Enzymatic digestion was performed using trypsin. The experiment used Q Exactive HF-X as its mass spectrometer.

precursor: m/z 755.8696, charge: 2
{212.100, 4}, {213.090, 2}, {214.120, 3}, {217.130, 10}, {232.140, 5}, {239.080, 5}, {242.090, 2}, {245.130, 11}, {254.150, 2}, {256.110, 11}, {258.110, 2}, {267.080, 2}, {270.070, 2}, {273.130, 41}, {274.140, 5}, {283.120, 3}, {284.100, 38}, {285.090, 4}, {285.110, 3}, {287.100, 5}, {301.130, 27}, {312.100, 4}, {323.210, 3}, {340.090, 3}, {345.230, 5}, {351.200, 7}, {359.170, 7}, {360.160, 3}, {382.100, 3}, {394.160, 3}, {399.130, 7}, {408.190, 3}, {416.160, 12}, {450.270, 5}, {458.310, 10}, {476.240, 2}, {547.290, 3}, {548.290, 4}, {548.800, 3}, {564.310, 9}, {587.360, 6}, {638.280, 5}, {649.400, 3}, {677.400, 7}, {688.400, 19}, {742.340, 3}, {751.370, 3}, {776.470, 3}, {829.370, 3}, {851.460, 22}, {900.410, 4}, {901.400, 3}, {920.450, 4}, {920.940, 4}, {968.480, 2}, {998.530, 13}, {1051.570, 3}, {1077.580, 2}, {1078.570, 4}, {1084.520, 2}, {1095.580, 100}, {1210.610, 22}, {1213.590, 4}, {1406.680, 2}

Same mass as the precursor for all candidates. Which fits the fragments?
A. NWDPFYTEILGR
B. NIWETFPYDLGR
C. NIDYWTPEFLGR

A - NWDPFYTEILGR.

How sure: high, 99%
What each peak is:
y2 232.14
PF internal 245.13
a2 273.13
b2-H2O 283.12
b2-NH3 284.10
b2 301.13
y3 345.23
YTE internal 394.16
b3-NH3 399.13
PFY internal 408.19
b3 416.16
y4 458.31
y9++ 548.29
y5 587.36
PFYTE internal 638.28
y6 688.40
PFYTEI internal 751.37
y7 851.46
y8 998.53
y9-H2O 1077.58
y9-NH3 1078.57
y9 1095.58
y10 1210.61